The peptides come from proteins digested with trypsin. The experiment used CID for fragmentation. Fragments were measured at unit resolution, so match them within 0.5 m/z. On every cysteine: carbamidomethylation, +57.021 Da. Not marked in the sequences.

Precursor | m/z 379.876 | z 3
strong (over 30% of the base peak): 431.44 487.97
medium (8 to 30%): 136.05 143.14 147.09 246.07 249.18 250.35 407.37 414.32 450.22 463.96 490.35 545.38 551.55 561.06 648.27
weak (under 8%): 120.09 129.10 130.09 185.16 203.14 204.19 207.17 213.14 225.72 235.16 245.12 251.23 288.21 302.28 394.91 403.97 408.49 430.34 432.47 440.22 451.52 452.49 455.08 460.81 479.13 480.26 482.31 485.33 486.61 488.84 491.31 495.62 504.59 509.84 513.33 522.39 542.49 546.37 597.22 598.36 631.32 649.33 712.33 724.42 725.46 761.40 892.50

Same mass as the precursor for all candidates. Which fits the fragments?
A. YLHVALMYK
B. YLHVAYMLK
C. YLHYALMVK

Answer: C

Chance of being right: 99%
Assigned peaks: y8(2+) 487.97; y7(2+) 431.44; y4 490.35; immonium Y 136.05; y2 246.07; b5 648.27; b3 414.32; a2 249.18; y1 147.09; y6 724.42; y4 iso1 491.31; y1-H2O 129.10; b6 761.40; b5 iso1 649.33; b7 892.50; y6 iso1 725.46